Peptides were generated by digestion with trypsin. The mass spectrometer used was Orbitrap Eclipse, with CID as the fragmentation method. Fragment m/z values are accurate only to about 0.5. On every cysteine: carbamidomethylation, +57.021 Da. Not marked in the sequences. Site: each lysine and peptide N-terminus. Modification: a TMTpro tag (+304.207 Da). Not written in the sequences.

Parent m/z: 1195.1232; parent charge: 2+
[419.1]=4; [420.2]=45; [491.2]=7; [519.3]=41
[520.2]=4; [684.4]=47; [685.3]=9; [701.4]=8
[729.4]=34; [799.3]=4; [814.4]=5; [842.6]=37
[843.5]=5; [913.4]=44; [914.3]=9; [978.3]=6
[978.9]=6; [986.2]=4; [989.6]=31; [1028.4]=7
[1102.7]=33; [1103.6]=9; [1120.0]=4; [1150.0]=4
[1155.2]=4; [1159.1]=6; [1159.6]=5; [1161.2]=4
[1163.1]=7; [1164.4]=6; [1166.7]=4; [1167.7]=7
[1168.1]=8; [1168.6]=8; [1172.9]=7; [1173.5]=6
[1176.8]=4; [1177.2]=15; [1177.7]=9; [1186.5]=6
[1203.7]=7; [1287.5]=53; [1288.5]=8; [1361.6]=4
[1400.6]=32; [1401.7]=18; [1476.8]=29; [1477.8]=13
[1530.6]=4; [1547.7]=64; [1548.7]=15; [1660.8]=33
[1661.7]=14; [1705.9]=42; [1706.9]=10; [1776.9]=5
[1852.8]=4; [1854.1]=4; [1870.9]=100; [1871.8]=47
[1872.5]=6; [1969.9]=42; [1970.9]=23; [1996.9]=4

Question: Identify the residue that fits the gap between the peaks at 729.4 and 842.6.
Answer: The interval measures 113.2 and matches leucine or isoleucine (L/I), residue mass 113.1.

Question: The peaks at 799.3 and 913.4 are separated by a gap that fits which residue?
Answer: The observed gap, 114.1, agrees with the residue mass of asparagine (N), 114.0.

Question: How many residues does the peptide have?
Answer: It has 19 residues.

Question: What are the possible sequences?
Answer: DVPIIFLTGTDNDAGYAFR, 0.99

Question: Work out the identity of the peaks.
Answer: 420.2 [b1] | 491.2 [a2] | 519.3 [b2] | 520.2 [b2 isotope] | 684.4 [y6] | 685.3 [y6 isotope] | 701.4 [a4] | 729.4 [b4] | 799.3 [y7] | 814.4 [a5] | 842.6 [b5] | 843.5 [b5 isotope] | 913.4 [y8] | 914.3 [y8 isotope] | 989.6 [b6] | 1028.4 [y9] | 1102.7 [b7] | 1103.6 [b7 isotope] | 1168.6 [y11-H2O] | 1186.5 [y11] | 1203.7 [b8] | 1287.5 [y12] | 1288.5 [y12 isotope] | 1400.6 [y13] | 1401.7 [y13 isotope] | 1476.8 [b11] | 1477.8 [b11 isotope] | 1530.6 [y14-NH3] | 1547.7 [y14] | 1548.7 [y14 isotope] | 1660.8 [y15] | 1661.7 [y15 isotope] | 1705.9 [b13] | 1706.9 [b13 isotope] | 1776.9 [b14] | 1870.9 [y17] | 1871.8 [y17 isotope] | 1969.9 [y18] | 1970.9 [y18 isotope] | 1996.9 [b16]

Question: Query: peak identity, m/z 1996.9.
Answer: m/z 1996.9 is identified as b16, representing the first 16 residues (DVPIIFLTGTDNDAGY), charge 1+.

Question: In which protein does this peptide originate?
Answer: Putative two-component system response regulator (KY5_2676, A0A291Q8E7), residues 84 to 102.